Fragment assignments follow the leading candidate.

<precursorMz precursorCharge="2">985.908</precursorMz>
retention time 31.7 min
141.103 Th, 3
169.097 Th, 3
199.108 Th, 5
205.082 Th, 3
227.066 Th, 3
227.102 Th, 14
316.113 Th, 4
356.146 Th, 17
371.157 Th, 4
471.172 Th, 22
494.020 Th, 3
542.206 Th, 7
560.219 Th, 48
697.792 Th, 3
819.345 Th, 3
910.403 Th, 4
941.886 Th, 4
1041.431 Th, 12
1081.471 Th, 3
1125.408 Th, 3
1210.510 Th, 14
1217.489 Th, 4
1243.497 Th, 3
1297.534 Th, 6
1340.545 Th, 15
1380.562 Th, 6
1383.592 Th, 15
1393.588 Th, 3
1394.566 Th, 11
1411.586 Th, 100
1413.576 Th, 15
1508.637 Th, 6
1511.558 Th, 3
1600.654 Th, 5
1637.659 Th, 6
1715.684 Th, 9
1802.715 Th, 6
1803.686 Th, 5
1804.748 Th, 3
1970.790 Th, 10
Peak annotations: y2+ 205.082; y5+ 560.219; y11+ 1217.489; y12+ 1380.562; y14+ 1600.654; y15+ 1715.684; y16+ 1802.715; b2+ 169.097; b4+ 371.157; b8+ 910.403; b10+ 1081.471; b11+ 1210.510; b12+ 1297.534; b13+ 1411.586; b14+ 1508.637; b15+ 1637.659; b15++ 819.345; y3-H2O+ 316.113; y5-H2O+ 542.206; b13-H2O+ 1393.588; b13-NH3+ 1394.566; b13-NH3++ 697.792; a2+ 141.103; a13+ 1383.592; p+ 1970.790; internal PE-CO 199.108; internal PE 227.102; internal PEE 356.146; internal PEED 471.172
Peptide call: APSDGYYRGNESNPEEDA
Confidence: 99%
Calculated monoisotopic mass: 1969.7926 Da
Bonds covered: 13 of 17
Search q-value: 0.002
Taxon: Homo sapiens

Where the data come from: The origin of the sample is Homo sapiens. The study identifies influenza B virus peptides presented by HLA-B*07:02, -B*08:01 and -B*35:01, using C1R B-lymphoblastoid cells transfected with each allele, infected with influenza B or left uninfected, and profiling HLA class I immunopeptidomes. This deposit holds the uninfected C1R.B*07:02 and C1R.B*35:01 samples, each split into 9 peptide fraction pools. Sample preparation did not include digestion with a protease. Run on Q Exactive.